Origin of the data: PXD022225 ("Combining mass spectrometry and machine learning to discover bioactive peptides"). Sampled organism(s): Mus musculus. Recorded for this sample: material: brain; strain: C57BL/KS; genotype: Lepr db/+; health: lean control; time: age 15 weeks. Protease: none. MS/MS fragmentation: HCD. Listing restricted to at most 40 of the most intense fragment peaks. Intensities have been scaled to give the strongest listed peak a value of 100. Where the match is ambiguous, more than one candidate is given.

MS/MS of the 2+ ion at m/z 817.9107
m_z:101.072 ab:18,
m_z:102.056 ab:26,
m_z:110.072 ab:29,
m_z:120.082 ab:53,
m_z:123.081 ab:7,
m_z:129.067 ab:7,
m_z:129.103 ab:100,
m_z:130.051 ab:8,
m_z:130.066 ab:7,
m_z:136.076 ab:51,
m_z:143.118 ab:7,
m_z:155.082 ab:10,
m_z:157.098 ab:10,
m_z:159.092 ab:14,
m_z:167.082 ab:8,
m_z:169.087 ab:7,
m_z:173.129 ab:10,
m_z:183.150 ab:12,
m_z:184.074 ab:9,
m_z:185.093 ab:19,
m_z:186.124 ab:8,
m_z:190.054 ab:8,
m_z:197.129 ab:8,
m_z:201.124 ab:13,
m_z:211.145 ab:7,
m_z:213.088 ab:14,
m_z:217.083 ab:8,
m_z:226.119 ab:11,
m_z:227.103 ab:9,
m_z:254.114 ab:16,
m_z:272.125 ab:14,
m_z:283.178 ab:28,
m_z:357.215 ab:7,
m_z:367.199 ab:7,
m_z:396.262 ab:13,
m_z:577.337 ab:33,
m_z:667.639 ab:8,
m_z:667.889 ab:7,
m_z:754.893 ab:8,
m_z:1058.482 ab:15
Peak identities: y5 = 577.337, b2 = 185.093, b3 = 272.125, b10 = 1058.482, b2-H2O = 167.082, b3-H2O = 254.114, b4-H2O = 367.199, a2 = 157.098, internal PGK = 283.178, internal PGKL = 396.262, Y immonium = 136.076, W immonium = 159.092
Best match: PSSISWDGLDPGKLY
ID confidence: 60%
Measured neutral mass: 1633.807 Da